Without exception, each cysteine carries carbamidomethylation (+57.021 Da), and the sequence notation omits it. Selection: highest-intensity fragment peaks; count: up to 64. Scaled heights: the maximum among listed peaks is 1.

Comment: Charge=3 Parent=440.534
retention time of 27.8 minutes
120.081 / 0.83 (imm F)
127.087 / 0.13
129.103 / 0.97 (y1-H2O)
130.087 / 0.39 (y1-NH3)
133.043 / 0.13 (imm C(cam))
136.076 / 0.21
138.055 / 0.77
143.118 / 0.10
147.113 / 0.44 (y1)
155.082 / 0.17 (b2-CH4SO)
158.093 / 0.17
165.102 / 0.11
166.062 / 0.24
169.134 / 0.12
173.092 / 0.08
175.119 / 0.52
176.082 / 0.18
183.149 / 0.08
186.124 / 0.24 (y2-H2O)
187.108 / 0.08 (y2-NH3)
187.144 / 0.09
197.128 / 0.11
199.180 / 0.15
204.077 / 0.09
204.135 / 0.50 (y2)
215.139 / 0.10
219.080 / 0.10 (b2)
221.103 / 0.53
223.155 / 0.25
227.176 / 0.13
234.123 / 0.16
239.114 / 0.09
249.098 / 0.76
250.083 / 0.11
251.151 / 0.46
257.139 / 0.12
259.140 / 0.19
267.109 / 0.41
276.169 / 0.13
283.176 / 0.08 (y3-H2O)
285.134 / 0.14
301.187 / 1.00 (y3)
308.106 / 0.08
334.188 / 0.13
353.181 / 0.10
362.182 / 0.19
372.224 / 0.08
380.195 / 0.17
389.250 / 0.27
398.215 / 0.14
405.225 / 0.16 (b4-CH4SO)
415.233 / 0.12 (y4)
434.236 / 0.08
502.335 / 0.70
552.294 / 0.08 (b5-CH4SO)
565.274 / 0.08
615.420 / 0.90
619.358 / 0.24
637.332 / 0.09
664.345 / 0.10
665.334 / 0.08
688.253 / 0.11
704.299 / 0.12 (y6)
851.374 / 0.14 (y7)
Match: AM(ox)LHFCENPGK
Confidence: 0.99
PTMs: oxidation on M2
Molecular formula: C56H86N16O17S2
Calculated monoisotopic mass: 1318.5798 Da
Share of listed intensity explained: 35%
Bond coverage: 7 of 10
Organism: Proteus mirabilis
Residues the ladder does not order: A1-M2, L3-H4, C6-E7
Probably mixed in: EHLLLTR (2+, m/z 441.26): y1 175.119, b2 267.109, y2 276.169, b3 380.195, y3 389.250, y4 502.335, y5 615.420

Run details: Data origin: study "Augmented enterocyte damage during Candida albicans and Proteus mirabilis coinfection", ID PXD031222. Species listed for the study: Candida albicans and Proteus mirabilis HI4320. Proteins were proteolysed with trypsin. Mass spectrometer used: Q Exactive HF.